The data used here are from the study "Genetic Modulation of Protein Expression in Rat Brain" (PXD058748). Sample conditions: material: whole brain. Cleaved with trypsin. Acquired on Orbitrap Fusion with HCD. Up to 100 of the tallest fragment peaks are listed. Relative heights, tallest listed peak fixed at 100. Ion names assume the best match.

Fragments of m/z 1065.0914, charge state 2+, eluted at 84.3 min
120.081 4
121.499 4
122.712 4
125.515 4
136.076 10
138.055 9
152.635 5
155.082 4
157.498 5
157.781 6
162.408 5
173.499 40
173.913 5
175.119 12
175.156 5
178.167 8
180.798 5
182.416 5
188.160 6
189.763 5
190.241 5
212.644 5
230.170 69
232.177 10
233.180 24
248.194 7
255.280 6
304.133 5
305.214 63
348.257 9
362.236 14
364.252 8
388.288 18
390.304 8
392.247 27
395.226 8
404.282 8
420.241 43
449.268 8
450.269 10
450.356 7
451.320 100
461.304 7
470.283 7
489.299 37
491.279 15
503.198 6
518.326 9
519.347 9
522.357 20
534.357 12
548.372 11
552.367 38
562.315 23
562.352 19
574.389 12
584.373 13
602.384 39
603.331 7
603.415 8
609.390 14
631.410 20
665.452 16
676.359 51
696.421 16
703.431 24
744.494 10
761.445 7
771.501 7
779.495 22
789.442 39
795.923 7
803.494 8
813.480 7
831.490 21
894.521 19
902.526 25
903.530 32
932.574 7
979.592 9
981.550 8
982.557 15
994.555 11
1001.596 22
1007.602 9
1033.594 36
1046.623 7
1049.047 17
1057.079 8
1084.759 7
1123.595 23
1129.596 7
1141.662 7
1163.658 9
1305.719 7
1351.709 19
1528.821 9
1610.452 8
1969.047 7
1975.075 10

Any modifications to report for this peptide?
Yes (a TMTpro tag on the N-terminus, oxidation on M8 and a TMTpro tag on K15).

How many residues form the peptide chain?
15 residues in total.

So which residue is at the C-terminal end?
The residue is lysine (K).

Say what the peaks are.
- y1 +K(tmtpro), 451.320
- y2 +A, 522.357
- y3 +S, 609.390
- y4 +S, 696.421
- y7 +GVE, 981.550
- b1 +(tmtpro)-D, 420.241
- b2 +A, 491.279
- b3 +A, 562.315
- b4 +N, 676.359
- b5 +I, 789.442
- b6 +L, 902.526
- b7 +V, 1001.596
- y9-64, 1163.658
- a1, 392.247
- a5, 761.445
- int VM(ox)G, 304.133
- intact tag, 305.214

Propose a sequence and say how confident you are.
(tmtpro)-DAANILVM(ox)GVESSAK(tmtpro)
Match confidence: secure

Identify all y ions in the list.
y1, y2, y3, y4 and y7.

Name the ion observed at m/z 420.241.
mz=420.241; ion=b1; description=the first residue (D), charge 1+

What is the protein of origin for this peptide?
Required for meiotic nuclear division 1 homolog (Rmnd1, E9PU34), residues 206 to 220.